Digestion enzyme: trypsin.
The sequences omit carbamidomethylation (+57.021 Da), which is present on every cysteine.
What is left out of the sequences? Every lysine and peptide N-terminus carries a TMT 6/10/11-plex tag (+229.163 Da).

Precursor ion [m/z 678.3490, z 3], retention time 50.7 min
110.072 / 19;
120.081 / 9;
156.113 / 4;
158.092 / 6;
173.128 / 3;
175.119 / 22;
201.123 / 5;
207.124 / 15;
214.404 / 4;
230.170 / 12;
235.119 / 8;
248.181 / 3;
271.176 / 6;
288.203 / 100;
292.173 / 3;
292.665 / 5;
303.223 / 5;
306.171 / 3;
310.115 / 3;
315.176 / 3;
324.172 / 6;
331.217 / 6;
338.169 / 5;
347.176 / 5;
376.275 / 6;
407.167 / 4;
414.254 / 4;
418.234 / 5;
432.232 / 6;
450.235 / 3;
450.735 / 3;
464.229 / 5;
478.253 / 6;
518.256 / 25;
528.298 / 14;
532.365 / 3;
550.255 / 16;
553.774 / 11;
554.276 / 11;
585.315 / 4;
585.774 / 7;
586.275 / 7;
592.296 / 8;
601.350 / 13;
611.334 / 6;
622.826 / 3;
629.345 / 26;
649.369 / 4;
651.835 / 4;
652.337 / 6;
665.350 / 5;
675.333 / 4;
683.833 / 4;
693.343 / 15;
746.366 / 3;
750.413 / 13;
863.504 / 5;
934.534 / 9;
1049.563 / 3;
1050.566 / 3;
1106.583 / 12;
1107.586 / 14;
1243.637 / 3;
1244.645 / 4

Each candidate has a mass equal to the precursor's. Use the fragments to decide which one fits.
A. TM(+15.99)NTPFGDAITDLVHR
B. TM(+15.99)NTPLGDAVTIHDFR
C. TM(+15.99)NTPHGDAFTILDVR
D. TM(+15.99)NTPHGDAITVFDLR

D, sequence TM(+15.99)NTPHGDAITVFDLR. b and y ions matched: 6 for A, 6 for B, 13 for C and 16 for D.

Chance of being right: 0.99
Annotation:
mz,ion
110.072,immonium H
120.081,immonium F
158.092,y1-NH3
173.128,int(TV-CO)
175.119,y1
201.123,int(TV)
207.124,int(PH-CO)
230.170,whole tag
235.119,int(PH)
271.176,y2-NH3
288.203,y2
303.223,a1
310.115,int(HGD)
331.217,b1
407.167,int(PHGD)
414.254,b2-CH4SO
464.229,b6 2+
478.253,b2
528.298,b3-CH4SO
550.255,b8 2+
585.774,b9 2+
586.275,b9 2+ isotope
592.296,b3
629.345,b4-CH4SO
649.369,y5
665.350,a4
675.333,b4-H2O
683.833,b11-H2O 2+
693.343,b4
750.413,y6
863.504,y7
934.534,y8
1049.563,y9
1050.566,y9 isotope
1106.583,y10
1107.586,y10 isotope
1243.637,y11
1244.645,y11 isotope